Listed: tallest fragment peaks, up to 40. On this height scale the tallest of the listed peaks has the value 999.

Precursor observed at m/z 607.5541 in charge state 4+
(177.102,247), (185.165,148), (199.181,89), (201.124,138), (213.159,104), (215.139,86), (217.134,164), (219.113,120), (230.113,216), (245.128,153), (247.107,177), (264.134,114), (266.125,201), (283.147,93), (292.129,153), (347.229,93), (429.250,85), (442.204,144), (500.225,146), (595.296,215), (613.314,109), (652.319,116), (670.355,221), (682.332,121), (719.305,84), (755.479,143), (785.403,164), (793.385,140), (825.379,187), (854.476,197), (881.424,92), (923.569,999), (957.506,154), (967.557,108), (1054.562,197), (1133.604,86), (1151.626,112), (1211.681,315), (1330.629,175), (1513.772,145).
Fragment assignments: 266.13 b2 | 347.23 y3 | 429.25 int(PFIA) | 442.20 b8-H2O^2 | 500.23 b4 | 595.30 b5-H2O | 613.31 b5 | 670.36 y6 | 682.33 b6-H2O | 854.48 y8 | 967.56 y9 | 1211.68 y11
Call: (+57.02)-AHFSISNSAEDPFIAIHADSKL [0.30] / AH(+57.02)FSISNSAEDPFIAIHADSKL [0.10]
The doubt is over which residue is modified.

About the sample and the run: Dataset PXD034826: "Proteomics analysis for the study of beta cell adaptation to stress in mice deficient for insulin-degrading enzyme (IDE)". Organism: Mus musculus. Sample details: strain: NOD; material: pancreatic islets. Proteolysis: trypsin. MS instrument: timsTOF. Fragment m/z values are singly charged equivalents where a charge could be assigned, and as recorded otherwise.